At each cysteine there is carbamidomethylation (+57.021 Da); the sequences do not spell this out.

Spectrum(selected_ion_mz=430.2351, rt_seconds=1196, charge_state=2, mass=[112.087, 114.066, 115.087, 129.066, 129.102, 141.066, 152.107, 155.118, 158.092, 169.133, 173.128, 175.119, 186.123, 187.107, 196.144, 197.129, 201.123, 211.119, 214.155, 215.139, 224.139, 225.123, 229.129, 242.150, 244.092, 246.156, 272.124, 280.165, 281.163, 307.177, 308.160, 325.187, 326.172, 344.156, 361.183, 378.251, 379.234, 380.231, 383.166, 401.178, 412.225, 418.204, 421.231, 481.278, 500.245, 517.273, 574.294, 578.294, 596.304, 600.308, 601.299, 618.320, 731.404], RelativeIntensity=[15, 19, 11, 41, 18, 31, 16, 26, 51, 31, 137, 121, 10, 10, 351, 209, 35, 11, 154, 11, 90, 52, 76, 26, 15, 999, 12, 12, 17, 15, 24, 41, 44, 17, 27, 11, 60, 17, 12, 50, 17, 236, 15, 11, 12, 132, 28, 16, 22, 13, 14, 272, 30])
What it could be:
#1 QLTVGDAR (prob. 99%)
Modifications: none | Monoisotopic mass: 858.4559 Da | Precursor error: -0.3 ppm | Backbone bonds with an ion: 7 of 7
Annotation:
246.156 y2
618.320 y6
418.204 y4
197.129 int. LT-18
214.155 a2
173.128 int. TV-28
517.273 y5
175.119 y1
224.139 b2-18
229.129 y2-17
225.123 b2-17
158.092 y1-17
401.178 y4-17
326.172 b3-17
325.187 b3-18
201.123 int. TV
731.404 y7
361.183 y3
242.150 b2
596.304 b6-18
344.156 y3-17
421.231 p-18^2
112.087 Imm-R-17
244.092 int. GDA
601.299 y6-17
600.308 y6-18
272.124 int. VGD
500.245 y5-17
215.139 int. LT
481.278 b5-18

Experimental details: The sample: run type: standard. Fragment ions were generated by HCD. Material: synthetic peptides.